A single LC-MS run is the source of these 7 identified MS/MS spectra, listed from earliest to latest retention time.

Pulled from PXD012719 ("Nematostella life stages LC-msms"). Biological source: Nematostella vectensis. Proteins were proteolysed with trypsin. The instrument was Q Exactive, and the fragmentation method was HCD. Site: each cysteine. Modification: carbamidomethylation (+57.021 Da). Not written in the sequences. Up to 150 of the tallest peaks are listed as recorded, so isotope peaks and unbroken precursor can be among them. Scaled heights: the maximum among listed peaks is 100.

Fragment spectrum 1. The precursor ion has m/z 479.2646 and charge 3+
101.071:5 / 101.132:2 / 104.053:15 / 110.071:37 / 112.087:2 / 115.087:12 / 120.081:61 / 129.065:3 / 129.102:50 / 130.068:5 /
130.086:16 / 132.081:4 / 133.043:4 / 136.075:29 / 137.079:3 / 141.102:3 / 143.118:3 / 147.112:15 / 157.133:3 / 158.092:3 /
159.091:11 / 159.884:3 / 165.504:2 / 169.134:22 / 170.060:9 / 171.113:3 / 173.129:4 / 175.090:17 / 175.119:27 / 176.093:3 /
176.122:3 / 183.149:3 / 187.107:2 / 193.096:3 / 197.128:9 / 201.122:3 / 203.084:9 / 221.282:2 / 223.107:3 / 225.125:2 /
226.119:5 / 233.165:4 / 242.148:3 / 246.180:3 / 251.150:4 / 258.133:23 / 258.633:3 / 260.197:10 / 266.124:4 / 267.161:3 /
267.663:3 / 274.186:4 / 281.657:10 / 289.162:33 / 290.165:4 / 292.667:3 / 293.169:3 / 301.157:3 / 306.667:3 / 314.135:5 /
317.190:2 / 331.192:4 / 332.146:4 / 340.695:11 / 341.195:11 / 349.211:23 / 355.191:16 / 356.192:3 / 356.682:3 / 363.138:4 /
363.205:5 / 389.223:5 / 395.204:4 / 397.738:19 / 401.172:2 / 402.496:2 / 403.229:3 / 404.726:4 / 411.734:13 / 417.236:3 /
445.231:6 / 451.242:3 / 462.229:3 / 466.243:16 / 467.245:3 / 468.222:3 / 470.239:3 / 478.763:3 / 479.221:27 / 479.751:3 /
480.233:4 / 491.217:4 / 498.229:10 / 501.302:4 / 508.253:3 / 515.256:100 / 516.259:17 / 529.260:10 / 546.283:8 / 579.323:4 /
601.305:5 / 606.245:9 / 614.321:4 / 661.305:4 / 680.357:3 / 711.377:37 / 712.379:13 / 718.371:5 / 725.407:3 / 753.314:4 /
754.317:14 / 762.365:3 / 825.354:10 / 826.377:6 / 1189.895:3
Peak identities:
515.256  y4
120.081  immonium F
110.071  immonium H
711.377  y6
289.162  y2
175.119  y1
258.133  y4²⁺
516.259  y4 13C
411.734  b7²⁺
712.379  y6 13C
498.229  y4-NH3
101.071  immonium Q
363.205  b6²⁺
290.165  y2 13C
614.321  y5
725.407  b6
306.667  b5²⁺
158.092  y1-NH3
258.633  y4²⁺ 13C
176.122  y1 13C
401.172  y3-NH3
112.087  immonium R-NH3
Peptide: AKHQFLPVPENR
Probability correct: 98%
Chemical formula: C65H102N20O17
Order not shown by the fragments: A1-F5, P9-E10

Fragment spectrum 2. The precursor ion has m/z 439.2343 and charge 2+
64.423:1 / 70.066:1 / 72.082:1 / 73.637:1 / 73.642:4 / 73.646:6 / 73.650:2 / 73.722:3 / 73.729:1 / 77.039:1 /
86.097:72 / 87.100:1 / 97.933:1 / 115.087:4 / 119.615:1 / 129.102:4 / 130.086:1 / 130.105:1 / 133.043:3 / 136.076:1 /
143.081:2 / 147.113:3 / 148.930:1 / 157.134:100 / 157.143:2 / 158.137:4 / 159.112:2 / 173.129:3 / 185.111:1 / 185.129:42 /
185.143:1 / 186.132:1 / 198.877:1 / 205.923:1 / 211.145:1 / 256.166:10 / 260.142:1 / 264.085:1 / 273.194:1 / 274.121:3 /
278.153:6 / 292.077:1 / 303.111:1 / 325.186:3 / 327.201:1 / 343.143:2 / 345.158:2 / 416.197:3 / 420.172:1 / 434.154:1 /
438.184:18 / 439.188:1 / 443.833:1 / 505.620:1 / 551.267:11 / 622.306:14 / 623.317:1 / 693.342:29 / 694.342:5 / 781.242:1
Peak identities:
157.134  a2
86.097  immonium L/I
185.129  b2
693.342  y6
622.306  y5
551.267  y4
256.166  b3
278.153  y2
694.342  y6 13C
158.137  a2 13C
115.087  int(AA-CO)
129.102  y1-H2O
133.043  immonium C(cam)
147.113  y1
416.197  int(AAIC)
274.121  int(IC)
143.081  int(AA)
345.158  int(AIC)
264.085  int(CM-CO)
327.201  b4
186.132  b2 13C
292.077  int(CM)
87.100  immonium L/I 13C
420.172  y3-H2O
130.086  y1-NH3
260.142  y2-H2O
130.105  y1-H2O 13C
Peptide: ALAAICMK
Probability correct: 99%
Chemical formula: C37H68N10O10S2
Order not shown by the fragments: A1-L2, I5-C6

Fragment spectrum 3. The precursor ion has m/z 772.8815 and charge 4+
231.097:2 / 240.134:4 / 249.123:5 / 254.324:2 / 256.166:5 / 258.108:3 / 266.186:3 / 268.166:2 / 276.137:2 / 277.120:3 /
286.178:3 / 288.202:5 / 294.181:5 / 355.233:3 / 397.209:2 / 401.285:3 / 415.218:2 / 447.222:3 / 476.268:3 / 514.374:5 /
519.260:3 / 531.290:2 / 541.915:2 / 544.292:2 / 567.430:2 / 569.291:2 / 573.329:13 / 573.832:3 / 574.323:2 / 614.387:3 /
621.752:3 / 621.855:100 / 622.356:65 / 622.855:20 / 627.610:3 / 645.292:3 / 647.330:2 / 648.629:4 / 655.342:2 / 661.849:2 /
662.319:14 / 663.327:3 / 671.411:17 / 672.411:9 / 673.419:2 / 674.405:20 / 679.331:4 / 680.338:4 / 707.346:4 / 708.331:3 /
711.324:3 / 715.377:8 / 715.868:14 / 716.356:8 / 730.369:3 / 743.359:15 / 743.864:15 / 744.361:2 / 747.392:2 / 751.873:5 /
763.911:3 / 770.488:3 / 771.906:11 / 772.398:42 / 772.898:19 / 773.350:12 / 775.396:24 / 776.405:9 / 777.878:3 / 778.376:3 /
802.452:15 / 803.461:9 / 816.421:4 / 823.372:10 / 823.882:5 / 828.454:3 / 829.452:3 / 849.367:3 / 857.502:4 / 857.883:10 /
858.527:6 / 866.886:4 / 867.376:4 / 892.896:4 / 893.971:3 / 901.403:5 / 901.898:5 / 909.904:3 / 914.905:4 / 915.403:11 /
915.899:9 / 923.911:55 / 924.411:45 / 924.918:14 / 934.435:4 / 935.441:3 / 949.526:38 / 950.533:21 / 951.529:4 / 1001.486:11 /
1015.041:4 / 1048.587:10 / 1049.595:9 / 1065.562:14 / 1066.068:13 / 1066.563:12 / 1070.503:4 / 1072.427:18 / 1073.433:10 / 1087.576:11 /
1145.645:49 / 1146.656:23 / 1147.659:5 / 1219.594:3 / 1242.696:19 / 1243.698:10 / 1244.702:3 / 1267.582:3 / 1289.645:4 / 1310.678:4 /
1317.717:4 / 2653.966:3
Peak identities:
621.855  y10²⁺
622.356  y10²⁺ 13C
923.911  b16²⁺
1145.645  y9
924.411  b16²⁺ 13C
949.526  y7
775.396  b6
1146.656  y9 13C
950.533  y7 13C
674.405  y5
622.855  y10²⁺ 13C2
1242.696  y10
743.359  b13²⁺
743.864  b13²⁺ 13C
802.452  y6
924.918  b16²⁺ 13C2
662.319  b5
573.329  y9²⁺
915.403  b16-NH3²⁺
823.372  b14²⁺
1048.587  y8
857.883  b15-H2O²⁺
1243.698  y10 13C
1049.595  y8 13C
915.899  b16-NH3²⁺ 13C
803.461  y6 13C
776.405  b6 13C
1147.659  y9 13C2
288.202  y2
249.123  int(EF-CO)
514.374  y4
294.181  int(PPV)
1070.503  b19²⁺
679.331  b12²⁺
951.529  y7 13C2
934.435  b24³⁺
866.886  b15²⁺
648.629  b17³⁺
914.905  b16-H2O²⁺
240.134  b2-H2O
663.327  b5 13C
258.108  int(EQ)
401.285  y3
1244.702  y10 13C2
573.832  y9²⁺ 13C
645.292  b5-NH3
277.120  int(EF)
744.361  b13²⁺ 13C2
569.291  b10²⁺
268.166  int(IPG)
Peptide: KEFEQIPGAHGYQCSNPPVFQCLLLR
Probability correct: 99%
Chemical formula: C138H210N38O39S2
Order not shown by the fragments: K1-Q5, P7-H10, G11-Y12, L25-R26

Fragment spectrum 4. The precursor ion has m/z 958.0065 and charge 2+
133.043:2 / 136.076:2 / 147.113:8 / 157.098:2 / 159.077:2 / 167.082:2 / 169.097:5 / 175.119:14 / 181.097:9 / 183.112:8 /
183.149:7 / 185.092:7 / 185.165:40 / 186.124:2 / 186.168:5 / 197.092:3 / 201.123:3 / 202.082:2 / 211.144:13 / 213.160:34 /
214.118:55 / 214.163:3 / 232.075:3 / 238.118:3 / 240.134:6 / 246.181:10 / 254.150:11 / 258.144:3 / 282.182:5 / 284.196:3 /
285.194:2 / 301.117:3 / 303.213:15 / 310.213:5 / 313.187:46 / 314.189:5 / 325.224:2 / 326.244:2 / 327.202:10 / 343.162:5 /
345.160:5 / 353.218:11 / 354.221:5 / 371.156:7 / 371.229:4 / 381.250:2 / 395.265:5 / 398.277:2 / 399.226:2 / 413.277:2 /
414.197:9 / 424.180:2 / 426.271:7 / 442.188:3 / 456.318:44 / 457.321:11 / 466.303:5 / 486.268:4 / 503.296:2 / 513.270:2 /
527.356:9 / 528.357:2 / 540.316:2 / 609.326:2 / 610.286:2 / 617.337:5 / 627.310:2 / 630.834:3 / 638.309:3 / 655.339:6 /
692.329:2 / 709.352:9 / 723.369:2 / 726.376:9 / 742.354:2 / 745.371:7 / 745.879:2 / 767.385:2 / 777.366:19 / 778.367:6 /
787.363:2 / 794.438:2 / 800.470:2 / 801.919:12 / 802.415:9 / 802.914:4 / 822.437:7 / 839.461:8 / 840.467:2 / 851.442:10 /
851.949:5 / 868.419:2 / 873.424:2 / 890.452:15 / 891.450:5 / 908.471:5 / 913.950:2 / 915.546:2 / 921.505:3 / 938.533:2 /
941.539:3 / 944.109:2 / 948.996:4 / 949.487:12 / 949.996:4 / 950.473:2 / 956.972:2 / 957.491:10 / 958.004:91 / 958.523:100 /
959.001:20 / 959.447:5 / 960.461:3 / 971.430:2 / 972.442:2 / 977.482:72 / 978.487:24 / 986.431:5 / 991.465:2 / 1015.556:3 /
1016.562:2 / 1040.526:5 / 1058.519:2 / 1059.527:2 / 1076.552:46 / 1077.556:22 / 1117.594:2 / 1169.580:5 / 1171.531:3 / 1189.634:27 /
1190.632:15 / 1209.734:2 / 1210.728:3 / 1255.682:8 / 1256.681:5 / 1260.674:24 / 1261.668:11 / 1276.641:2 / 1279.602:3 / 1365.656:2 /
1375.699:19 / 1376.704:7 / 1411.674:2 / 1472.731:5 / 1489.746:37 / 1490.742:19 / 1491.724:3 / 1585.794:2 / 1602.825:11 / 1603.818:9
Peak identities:
958.004  precursor²⁺
977.482  y8
214.118  b2
313.187  b3
1076.552  y9
185.165  int(VL-CO)
1489.746  y13
213.160  int(VL)
1189.634  y10
978.487  y8 13C
1260.674  y11
1077.556  y9 13C
1490.742  y13 13C
777.366  y6
1375.699  y12
890.452  y7
1190.632  y10 13C
303.213  y2
175.119  y1
801.919  y14²⁺
949.487  precursor-NH3²⁺
1261.668  y11 13C
1602.825  y14
327.202  int(NVL)
851.442  y15²⁺
1603.818  y14 13C
802.415  y14²⁺ 13C
709.352  b7-NH3
414.197  int(LNDA)
726.376  b7
183.112  int(SI-H2O)
839.461  b8
1376.704  y12 13C
745.371  y13²⁺
426.271  b4
822.437  b8-NH3
655.339  b6
778.367  y6 13C
240.134  int(EK-H2O)
908.471  y16²⁺
186.168  int(VL-CO) 13C
891.450  y7 13C
314.189  b3 13C
617.337  y5
1472.731  y13-NH3
851.949  y15²⁺ 13C
343.162  int(LND)
486.268  y4-NH3
949.996  precursor-NH3²⁺ 13C
371.229  int(ALVS)
802.914  y14²⁺ 13C2
948.996  precursor-H2O²⁺
197.092  b2-NH3
258.144  int(EK)
630.834  y11²⁺
921.505  b9-NH3
638.309  b6-NH3
214.163  int(VL) 13C
201.123  int(SI)
284.196  int(ALV)
186.124  a2
398.277  a4
1585.794  y14-NH3
133.043  immonium C(cam)
399.226  int(DALV)
503.296  y4
840.467  b8 13C
285.194  a3
938.533  b9
873.424  y7-NH3
413.277  int(LVSI)
540.316  b5
Peptide: VNVLNDALVSICNAEKR
Probability correct: 99%
Chemical formula: C80H139N25O27S
Order not shown by the fragments: A14-E15

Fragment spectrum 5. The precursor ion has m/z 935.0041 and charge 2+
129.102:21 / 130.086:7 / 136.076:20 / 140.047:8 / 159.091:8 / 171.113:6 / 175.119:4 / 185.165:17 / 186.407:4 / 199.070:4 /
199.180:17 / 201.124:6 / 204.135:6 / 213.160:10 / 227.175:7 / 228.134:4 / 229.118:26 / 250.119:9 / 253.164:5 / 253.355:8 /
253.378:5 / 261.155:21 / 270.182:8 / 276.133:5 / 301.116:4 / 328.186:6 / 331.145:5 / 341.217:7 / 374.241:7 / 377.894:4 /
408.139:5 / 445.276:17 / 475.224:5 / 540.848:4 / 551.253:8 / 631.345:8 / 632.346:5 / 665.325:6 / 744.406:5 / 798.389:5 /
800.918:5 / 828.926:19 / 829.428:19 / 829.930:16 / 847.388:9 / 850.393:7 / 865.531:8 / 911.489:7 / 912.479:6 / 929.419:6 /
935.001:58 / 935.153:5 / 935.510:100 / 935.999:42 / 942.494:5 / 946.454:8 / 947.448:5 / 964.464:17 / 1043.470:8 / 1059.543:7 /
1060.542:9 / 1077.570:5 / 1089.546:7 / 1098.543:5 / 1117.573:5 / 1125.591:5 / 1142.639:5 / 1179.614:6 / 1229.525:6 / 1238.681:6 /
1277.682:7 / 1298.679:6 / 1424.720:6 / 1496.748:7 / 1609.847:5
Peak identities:
261.155  y3
129.102  y1-H2O
828.926  y16²⁺
829.428  y16²⁺ 13C
185.165  a2
445.276  y5
829.930  y16²⁺ 13C2
213.160  b2
631.345  y7
270.182  b3
374.241  y4
130.086  y1-NH3
1424.720  b13
204.135  y2
1238.681  b11
1125.591  b10
331.145  int(GIC)
632.346  y7 13C
228.134  int(LGG)
Peptide: IVGICFGHQLIADALGGK
Probability correct: 90%
Chemical formula: C84H137N23O23S
Order not shown by the fragments: I1-V2, I4-L10, A12-D13, G17-K18

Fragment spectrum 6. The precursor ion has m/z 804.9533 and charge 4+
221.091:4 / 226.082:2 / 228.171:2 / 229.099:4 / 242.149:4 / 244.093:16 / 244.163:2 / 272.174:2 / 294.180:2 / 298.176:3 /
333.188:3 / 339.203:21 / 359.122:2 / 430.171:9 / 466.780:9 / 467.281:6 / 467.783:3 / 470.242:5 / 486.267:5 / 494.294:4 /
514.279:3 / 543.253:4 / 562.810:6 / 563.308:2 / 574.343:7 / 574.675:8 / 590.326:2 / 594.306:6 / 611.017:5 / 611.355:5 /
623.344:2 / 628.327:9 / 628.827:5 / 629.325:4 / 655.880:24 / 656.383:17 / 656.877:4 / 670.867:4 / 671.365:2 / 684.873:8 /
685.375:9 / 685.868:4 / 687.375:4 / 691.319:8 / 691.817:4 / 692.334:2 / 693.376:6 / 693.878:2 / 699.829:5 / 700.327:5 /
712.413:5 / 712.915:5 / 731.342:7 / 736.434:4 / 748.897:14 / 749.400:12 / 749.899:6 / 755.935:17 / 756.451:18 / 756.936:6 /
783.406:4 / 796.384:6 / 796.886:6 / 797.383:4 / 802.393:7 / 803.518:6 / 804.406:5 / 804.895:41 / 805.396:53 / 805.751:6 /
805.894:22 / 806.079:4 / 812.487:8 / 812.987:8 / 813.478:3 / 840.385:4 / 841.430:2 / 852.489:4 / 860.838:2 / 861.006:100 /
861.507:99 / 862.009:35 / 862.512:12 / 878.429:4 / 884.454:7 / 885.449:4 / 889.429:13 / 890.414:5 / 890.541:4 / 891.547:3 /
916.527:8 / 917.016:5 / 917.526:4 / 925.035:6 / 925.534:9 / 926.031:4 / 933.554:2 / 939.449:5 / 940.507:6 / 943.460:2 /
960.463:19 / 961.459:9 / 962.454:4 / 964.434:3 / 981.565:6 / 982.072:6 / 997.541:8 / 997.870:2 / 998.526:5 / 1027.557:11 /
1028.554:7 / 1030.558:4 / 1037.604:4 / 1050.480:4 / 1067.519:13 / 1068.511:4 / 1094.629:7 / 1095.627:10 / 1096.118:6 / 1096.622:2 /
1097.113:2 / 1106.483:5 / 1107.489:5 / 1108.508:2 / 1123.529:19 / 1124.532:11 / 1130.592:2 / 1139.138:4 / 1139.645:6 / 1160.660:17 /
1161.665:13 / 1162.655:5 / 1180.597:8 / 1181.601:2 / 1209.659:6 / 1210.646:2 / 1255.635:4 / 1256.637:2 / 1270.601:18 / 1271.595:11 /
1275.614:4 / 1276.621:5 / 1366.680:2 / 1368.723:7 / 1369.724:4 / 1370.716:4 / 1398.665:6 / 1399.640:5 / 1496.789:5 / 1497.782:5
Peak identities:
861.006  y16²⁺
861.507  y16²⁺ 13C
862.009  y16²⁺ 13C2
655.880  y12²⁺
339.203  int(LQP)
755.935  y14²⁺
656.383  y12²⁺ 13C
748.897  b13²⁺
862.512  y16²⁺ 13C3
749.400  b13²⁺ 13C
1027.557  b9
1095.627  y20²⁺
925.534  y17²⁺ 13C
628.327  b11²⁺
685.375  b12²⁺ 13C
812.487  y15²⁺
916.527  y17-NH3²⁺
574.675  y16³⁺ 13C
684.873  b12²⁺
812.987  y15²⁺ 13C
1028.554  b9 13C
574.343  y16³⁺
1368.723  b12
925.035  y17²⁺
749.899  b13²⁺ 13C2
1139.645  y21²⁺ 13C
562.810  b10²⁺
940.507  b8
981.565  y18²⁺
982.072  y18²⁺ 13C
712.413  y13²⁺
712.915  y13²⁺ 13C
628.827  b11²⁺ 13C
1496.789  b13
1497.782  b13 13C
470.242  int(PMLQ)
1369.724  b12 13C
1139.138  y21²⁺
1255.635  b11
687.375  b6-NH3
852.489  y16-NH3²⁺
1370.716  b12 13C2
926.031  y17²⁺ 13C2
629.325  b11²⁺ 13C2
298.176  int(PLS)
514.279  b9²⁺
1256.637  b11 13C
563.308  b10²⁺ 13C
228.171  b2
Peptide: KVFTLDHVSPMLQPLSLPQGLTVAEALRR
Probability correct: 90%
Chemical formula: C145H242N40O40S
Order not shown by the fragments: K1-V2, F3-V8, P18-R29

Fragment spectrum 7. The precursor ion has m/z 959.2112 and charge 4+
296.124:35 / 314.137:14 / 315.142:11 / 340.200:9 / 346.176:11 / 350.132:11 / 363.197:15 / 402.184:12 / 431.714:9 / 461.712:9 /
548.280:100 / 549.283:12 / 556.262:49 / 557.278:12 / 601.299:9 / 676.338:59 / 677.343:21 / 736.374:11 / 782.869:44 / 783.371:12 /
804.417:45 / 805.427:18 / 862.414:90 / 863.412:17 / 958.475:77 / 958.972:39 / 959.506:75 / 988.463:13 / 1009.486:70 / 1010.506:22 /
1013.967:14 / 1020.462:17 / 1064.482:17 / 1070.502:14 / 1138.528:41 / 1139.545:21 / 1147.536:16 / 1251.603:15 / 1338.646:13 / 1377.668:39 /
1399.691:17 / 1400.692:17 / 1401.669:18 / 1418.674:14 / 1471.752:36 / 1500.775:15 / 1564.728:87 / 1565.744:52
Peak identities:
548.280  y5
862.414  y7
1564.728  y13
1009.486  y8
676.338  y6
1565.744  y13 13C
556.262  int(PESIE)
782.869  y13²⁺
1138.528  y9
296.124  int(PES-H2O)
677.343  y6 13C
863.412  y7 13C
1020.462  b18-H2O²⁺
1251.603  y10
363.197  y3
314.137  int(PES)
1070.502  b19-NH3²⁺
1338.646  y11
783.371  y13²⁺ 13C
549.283  y5 13C
350.132  b3
346.176  y3-NH3
431.714  y7²⁺
601.299  int(PKPDY)
Peptide: YADESITIPKPDYWGGYTVIPESIEFWQGQTSR
Probability correct: 90%
Chemical formula: C177H253N41O55
Order not shown by the fragments: Y1-D3, E4-I20, P21-E22, G29-Q30, T31-R33